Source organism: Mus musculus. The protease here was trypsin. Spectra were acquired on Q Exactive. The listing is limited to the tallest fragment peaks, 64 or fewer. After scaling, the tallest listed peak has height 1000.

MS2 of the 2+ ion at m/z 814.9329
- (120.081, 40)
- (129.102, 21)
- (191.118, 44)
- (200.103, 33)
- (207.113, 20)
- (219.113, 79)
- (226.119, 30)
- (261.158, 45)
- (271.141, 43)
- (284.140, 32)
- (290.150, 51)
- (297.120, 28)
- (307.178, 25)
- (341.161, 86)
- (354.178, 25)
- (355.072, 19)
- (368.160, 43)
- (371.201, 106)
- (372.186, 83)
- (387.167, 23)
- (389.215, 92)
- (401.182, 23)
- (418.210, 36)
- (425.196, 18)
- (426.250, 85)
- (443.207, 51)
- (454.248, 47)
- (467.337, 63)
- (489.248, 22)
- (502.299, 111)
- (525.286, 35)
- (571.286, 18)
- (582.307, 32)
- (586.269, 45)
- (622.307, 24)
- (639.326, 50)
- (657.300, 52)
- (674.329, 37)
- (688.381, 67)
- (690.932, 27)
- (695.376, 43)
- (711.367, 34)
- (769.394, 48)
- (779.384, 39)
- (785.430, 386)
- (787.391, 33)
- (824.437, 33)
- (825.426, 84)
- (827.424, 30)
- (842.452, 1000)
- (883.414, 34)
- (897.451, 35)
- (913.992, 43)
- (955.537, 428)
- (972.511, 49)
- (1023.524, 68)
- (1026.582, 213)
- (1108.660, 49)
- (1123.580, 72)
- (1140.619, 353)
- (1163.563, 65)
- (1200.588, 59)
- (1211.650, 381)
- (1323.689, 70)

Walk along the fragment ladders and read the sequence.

With a charge of 2+, the precursor at m/z 814.9329 amounts to 1627.851 Da as a neutral molecule.

In the y series, reading runs from the C-terminus and begins at water plus a proton (19.018):
y2 261.158: +242.140 = a gap that fits E + L/I, or K + N (order open)
y3 389.215: +128.057 = Q
y4 502.299: +113.084 = L/I
y5 688.381: +186.082 = W
y6 785.430: +97.049 = P
y7 842.452: +57.022 = G
y8 955.537: +113.085 = L/I
y9 1026.582: +71.045 = A
y10 1140.619: +114.037 = N
y11 1211.650: +71.031 = A
The last y ion falls 417.21 short of MH+, which corresponds to a gap, left open

Starting from a proton (1.007), the b series reads from the N-terminus:
b2 219.113: +218.106 = a gap that fits A + F (order open)
b3 290.150: +71.037 = A
b4 418.210: +128.060 = Q
b5 489.248: +71.038 = A
b7 674.329: +185.081 = a gap that fits A + N, or G + Q (order open)

Sequence with mass gaps: (218.106 Da)AQANALGPWLQ(242.140 Da). L is written for L/I.

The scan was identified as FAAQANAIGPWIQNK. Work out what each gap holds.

218.106 = FA (calculated 218.106)
242.140 = NK (calculated 242.138)
The peptide's calculated mass is 1627.847 Da.

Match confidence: 0.99
Explained peaks:
261.158 y2
389.215 y3
502.299 y4
688.381 y5
785.430 y6
842.452 y7
955.537 y8
1026.582 y9
1140.619 y10
1211.650 y11
219.113 b2
290.150 b3
418.210 b4
489.248 b5
674.329 b7
129.102 y1-H2O
372.186 y3-NH3
825.426 y7-NH3
1123.580 y10-NH3
401.182 b4-NH3
586.269 b6-NH3
657.300 b7-NH3
769.394 b8-H2O
191.118 a2
200.103 internal-AQ
271.141 internal-AAQ
284.140 internal-PW
341.161 internal-GPW
454.248 internal-IGPW
525.286 internal-PWIQ
639.326 internal-PWIQN
120.081 immonium F